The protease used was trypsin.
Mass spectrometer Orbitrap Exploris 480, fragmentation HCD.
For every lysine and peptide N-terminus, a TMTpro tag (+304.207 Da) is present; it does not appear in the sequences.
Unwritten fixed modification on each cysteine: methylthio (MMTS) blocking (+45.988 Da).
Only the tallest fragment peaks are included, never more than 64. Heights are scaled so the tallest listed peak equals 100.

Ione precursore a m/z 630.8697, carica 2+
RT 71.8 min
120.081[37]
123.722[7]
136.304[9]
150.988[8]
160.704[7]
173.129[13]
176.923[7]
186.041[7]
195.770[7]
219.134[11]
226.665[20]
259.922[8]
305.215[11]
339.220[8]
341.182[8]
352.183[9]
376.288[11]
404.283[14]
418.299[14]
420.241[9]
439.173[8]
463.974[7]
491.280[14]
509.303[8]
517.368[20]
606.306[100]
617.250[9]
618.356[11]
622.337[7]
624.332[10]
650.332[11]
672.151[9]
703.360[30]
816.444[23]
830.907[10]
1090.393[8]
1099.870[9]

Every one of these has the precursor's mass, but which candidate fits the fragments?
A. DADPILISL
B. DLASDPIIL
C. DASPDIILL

Pick A, DADPILISL. Matched b and y ions by option: 6 for A, 1 for B and 2 for C.

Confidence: 99%
Peak identities: y_2 = 219.134 | tag ion = 305.215 | b_1 = 420.241 | b_2 = 491.280 | b_3 = 606.306 | b_4 = 703.360 | b_5 = 816.444